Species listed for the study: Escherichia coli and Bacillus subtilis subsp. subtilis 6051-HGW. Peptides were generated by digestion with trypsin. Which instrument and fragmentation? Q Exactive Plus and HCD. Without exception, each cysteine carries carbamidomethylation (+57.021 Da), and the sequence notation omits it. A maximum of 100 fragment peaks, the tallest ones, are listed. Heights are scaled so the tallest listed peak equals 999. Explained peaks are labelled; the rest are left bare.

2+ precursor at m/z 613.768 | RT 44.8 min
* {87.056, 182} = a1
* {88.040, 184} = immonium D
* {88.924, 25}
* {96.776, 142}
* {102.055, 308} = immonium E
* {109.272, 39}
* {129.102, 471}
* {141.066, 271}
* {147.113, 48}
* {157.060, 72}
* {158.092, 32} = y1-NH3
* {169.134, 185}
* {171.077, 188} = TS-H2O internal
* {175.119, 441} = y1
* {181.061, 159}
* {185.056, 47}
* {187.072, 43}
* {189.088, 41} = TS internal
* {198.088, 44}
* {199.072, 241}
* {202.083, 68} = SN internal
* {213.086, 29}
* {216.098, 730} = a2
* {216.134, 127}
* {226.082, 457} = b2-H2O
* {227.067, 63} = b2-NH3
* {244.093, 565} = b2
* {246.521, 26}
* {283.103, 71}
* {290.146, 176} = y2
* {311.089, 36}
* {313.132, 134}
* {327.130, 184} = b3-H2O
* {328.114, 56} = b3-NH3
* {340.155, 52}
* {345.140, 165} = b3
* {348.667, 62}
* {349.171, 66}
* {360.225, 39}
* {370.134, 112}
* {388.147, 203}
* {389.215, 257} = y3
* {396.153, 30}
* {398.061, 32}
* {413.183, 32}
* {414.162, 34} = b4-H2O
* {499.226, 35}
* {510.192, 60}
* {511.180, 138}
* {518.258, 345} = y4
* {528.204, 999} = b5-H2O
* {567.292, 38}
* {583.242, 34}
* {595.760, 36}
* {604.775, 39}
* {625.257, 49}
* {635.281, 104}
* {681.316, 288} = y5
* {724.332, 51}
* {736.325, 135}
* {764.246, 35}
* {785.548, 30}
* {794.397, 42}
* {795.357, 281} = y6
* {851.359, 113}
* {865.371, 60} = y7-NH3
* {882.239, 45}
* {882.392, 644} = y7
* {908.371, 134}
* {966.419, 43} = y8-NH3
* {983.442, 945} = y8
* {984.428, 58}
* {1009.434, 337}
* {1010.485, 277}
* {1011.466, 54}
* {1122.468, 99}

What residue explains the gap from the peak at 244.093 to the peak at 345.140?
Delta = 101.047; match: threonine (T) (residue mass 101.048).

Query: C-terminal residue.
The residue is arginine (R).

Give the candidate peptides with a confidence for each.
1) NETSNYEVDR (confidence 0.99)

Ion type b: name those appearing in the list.
b2 and b3.

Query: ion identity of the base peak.
m/z: 528.204 | Ion: b5-H2O | Description: the first 5 residues (NETSN), charge 1+ after loss of water